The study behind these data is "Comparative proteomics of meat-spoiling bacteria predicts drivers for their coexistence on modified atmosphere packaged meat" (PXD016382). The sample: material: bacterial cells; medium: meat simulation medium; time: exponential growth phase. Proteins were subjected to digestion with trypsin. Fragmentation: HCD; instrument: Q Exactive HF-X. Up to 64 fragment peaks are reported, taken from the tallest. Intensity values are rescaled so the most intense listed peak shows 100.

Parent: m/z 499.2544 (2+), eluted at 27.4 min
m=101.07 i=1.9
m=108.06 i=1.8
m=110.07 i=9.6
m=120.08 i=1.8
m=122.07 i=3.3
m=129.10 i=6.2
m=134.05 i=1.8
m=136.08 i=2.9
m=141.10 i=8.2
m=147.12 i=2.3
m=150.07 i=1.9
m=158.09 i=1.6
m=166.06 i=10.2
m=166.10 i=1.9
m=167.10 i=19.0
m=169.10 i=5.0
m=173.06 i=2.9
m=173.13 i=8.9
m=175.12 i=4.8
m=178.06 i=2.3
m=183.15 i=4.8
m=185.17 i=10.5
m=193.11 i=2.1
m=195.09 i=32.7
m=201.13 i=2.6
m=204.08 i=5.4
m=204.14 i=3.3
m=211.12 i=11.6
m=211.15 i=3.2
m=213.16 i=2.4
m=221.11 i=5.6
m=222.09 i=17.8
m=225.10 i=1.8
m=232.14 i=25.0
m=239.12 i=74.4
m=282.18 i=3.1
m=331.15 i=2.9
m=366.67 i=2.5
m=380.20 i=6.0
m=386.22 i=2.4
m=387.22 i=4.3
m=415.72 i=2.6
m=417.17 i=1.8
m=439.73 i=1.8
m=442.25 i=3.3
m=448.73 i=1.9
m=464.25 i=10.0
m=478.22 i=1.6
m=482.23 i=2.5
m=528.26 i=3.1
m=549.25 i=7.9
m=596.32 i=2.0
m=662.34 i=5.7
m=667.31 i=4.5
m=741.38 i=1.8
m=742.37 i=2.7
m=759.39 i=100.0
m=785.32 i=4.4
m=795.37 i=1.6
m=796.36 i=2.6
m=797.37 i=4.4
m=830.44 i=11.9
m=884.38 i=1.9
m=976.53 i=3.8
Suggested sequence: THPLAMDGR - 99%
Chemical formula: C41H68N14O13S
Backbone bonds with an ion: 7 of 8
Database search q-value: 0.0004
From protein: RNase adapter RapZ (rapZ, A0AAW9JZ18)
Position in protein: 109-117
Organism: Carnobacterium maltaromaticum
Measured neutral mass: 996.494 Da
Ions assigned: 759.39 -> y(7), 239.12 -> b(2), 232.14 -> y(2), 211.12 -> a(2), 110.07 -> imm(H), 549.25 -> y(5), 380.20 -> y(7)^2+, 662.34 -> y(6), 221.11 -> b(2)-H2O, 175.12 -> y(1), 183.15 -> internal PL-CO, 211.15 -> internal PL, 282.18 -> internal PLA, 528.26 -> internal PLAMD, 173.06 -> internal DG, 742.37 -> y(7)-NH3, 448.73 -> y(8)^2+, 741.38 -> y(7)-H2O, 439.73 -> y(8)-H2O^2+, 158.09 -> y(1)-NH3, 478.22 -> y(4)